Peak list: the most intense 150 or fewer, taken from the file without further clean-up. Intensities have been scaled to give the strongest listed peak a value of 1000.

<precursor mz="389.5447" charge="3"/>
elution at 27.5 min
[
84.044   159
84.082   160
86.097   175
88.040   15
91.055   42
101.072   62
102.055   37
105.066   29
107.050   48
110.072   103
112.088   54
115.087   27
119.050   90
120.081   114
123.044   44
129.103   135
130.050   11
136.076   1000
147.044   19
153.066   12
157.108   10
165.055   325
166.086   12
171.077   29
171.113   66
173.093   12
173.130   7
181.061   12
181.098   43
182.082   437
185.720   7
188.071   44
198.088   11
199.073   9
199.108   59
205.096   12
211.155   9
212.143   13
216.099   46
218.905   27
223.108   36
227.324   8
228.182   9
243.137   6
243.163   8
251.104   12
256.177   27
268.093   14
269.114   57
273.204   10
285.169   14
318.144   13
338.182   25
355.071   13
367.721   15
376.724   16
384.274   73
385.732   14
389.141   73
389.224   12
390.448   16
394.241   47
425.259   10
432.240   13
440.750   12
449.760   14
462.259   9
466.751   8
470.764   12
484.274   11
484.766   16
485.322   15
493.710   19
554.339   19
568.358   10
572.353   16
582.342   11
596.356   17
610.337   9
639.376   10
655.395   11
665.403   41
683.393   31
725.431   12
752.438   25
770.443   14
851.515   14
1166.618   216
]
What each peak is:
- 84.044: immonium Q-NH3
- 84.082: immonium K-NH3
- 101.072: immonium Q
- 112.088: immonium R-NH3
- 120.081: b2-NH3(2+)
- 136.076: immonium Y
- 171.113: internal-TP-CO
- 181.098: internal-TP-H2O
- 182.082: y1
- 198.088: internal-SQ-H2O
- 199.108: internal-TP
- 216.099: internal-SQ
- 228.182: a2
- 243.163: b4(2+)
- 251.104: y2-H2O
- 256.177: b2
- 269.114: y2
- 376.724: b7-H2O(2+)
- 384.274: b3
- 385.732: b7(2+)
- 440.750: b8-H2O(2+)
- 449.760: b8(2+)
- 484.274: b9-H2O(2+)
- 484.766: b9-NH3(2+)
- 485.322: b4
- 665.403: b6-H2O
- 752.438: b7-H2O
- 1166.618: prec
Sequences that fit:
1) RVKTPTSQSY 99%
Chemical formula: C50H83N15O17
Calculated mass: 1165.6091 Da
Error: +2.7 ppm
Bonds covered: 6 of 9
From protein: Zinc finger protein 281 (ZNF281, Q9Y2X9)
Organism: Homo sapiens
Measured neutral mass: 1165.612 Da

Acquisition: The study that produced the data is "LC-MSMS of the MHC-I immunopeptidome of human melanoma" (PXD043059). The sample material stems from Homo sapiens. The sample: extract: MHC class I immunoprecipitated peptides. No protease digestion was performed before the peptides were measured. Acquired on orbitrap.